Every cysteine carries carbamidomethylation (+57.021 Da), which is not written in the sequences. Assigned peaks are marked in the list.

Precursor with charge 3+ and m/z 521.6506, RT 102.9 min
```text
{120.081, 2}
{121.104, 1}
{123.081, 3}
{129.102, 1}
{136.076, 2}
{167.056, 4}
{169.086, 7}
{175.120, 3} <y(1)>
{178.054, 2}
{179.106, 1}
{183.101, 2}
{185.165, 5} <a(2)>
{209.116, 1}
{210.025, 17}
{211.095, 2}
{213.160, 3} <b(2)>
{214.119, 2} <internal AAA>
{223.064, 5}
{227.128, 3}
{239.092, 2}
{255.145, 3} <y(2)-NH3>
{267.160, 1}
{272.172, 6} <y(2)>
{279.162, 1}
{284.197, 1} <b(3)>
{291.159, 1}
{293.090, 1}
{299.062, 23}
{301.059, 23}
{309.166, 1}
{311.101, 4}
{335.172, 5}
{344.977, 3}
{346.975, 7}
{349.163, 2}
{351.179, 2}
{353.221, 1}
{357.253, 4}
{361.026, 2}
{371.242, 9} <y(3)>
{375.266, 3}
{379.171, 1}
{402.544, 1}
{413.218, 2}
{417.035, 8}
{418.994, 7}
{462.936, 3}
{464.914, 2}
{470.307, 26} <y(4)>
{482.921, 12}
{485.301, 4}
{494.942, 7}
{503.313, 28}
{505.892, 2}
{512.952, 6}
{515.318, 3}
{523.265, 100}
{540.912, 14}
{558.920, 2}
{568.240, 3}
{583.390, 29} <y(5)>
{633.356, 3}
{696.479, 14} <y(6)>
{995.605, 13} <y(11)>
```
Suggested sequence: VLAAAAAGGGGALLVVPR (very high, 99%)
Chemical formula: C70H123N21O19
Calculated monoisotopic mass: 1561.9304 Da
Explained intensity: 25%
Bond coverage: 9 of 17
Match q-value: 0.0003
From protein: 1-alkyl-2-acetylglycerophosphocholine esterase (CHLRE_12g505400v5, A0A2K3D2Z9)
Protein positions: 342-359
Species: Chlamydomonas reinhardtii
Observed mass: 1561.930 Da

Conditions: Species sampled: Chlamydomonas reinhardtii. Lipid droplets were isolated from nitrogen-starved Chlamydomonas reinhardtii wild type and two abhd1 insertional knockout mutants. Label-free proteomics compares the LD protein composition between the mutants and wild type, with three replicates each. Sample details: material: isolated lipid droplets; treatment: nitrogen starvation; genotype: wild type. Cleaved with trypsin. The mass spectrometer used for acquisition was Q Exactive HF.